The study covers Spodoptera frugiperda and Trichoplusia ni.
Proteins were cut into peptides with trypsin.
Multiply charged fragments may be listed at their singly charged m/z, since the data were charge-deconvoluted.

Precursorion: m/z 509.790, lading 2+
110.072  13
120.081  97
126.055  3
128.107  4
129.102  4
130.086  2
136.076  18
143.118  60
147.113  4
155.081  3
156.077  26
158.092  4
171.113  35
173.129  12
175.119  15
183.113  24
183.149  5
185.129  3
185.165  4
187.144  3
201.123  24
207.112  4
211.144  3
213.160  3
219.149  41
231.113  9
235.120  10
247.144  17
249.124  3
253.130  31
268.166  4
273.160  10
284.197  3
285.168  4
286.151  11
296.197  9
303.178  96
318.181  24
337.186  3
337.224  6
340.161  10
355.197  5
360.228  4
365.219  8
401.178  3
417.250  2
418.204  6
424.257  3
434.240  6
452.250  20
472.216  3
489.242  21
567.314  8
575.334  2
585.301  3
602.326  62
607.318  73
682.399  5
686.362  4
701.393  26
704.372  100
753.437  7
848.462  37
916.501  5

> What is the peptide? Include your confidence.
AVFVLADQR
P(correct): 99%

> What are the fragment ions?
120.08 → Imm-F
303.18 → y2
602.33 → y5
143.12 → a2
219.15 → internal VF-CO
848.46 → y7
171.11 → b2
701.39 → y6
318.18 → b3
489.24 → y4
247.14 → internal VF
175.12 → y1
286.15 → y2-NH3
418.20 → y3
285.17 → y2-H2O
185.17 → internal VL-CO
360.23 → internal FVL
158.09 → y1-NH3
585.30 → y5-NH3
401.18 → y3-NH3
284.20 → internal VLA
472.22 → y4-NH3
185.13 → internal LA
213.16 → internal VL
417.25 → b4